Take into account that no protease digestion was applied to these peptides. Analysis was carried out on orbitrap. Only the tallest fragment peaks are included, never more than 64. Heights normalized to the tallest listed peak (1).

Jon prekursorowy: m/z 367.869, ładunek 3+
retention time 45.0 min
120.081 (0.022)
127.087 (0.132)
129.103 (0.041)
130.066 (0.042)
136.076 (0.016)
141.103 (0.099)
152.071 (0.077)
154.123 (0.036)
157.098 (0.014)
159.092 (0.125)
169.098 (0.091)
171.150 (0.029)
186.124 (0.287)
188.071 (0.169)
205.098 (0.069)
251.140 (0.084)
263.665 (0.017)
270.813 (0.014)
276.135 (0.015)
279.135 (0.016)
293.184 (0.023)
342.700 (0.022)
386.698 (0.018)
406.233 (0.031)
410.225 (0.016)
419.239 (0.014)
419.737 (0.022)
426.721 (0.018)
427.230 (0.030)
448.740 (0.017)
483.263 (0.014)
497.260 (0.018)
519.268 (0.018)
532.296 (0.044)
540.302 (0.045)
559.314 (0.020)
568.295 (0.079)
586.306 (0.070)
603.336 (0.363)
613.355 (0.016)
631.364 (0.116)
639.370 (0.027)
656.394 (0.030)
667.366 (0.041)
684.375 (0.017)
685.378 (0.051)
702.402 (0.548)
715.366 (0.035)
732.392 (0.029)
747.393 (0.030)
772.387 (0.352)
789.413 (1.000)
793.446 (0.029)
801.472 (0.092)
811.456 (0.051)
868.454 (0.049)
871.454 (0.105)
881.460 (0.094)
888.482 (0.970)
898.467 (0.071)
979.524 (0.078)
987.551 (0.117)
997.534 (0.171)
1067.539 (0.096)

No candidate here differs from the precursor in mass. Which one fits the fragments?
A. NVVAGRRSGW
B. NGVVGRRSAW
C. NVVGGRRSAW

NVVGGRRSAW, candidate C. Matches among the b and y ions: 4 for A, 6 for B and 8 for C.

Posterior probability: 99%
Interpreted peaks:
* 129.103 = int(VG-CO)
* 157.098 = int(VG)
* 159.092 = imm W
* 186.124 = a2
* 205.098 = y1
* 276.135 = y2
* 386.698 = y7-NH3^2
* 427.230 = b5
* 519.268 = y4
* 715.366 = y6-NH3
* 732.392 = y6
* 772.387 = y7-NH3
* 789.413 = y7
* 871.454 = y8-NH3
* 888.482 = y8
* 987.551 = y9